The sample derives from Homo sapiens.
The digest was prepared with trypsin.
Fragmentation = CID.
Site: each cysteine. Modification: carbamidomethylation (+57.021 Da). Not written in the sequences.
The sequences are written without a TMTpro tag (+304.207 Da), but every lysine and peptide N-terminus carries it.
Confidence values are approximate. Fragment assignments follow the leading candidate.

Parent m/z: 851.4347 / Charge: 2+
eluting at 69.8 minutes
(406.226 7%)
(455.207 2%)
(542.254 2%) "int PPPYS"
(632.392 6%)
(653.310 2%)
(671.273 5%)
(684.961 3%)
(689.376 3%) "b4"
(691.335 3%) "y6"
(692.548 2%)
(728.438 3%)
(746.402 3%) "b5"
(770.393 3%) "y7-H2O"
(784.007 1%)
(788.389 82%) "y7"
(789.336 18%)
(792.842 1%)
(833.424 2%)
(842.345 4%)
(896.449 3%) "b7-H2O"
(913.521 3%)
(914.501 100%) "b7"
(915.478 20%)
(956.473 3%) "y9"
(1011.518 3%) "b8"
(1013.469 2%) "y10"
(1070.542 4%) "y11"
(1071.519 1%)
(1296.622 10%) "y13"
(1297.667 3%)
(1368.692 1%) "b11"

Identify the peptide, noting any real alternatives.
TPEGGPAPPPYSEV
Posterior probability: 99%

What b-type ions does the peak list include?
b4, b5, b7, b8 and b11.

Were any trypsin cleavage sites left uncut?
No site was missed.

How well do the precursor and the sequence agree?
Theoretical m/z 851.4364; mass error -2.0 ppm.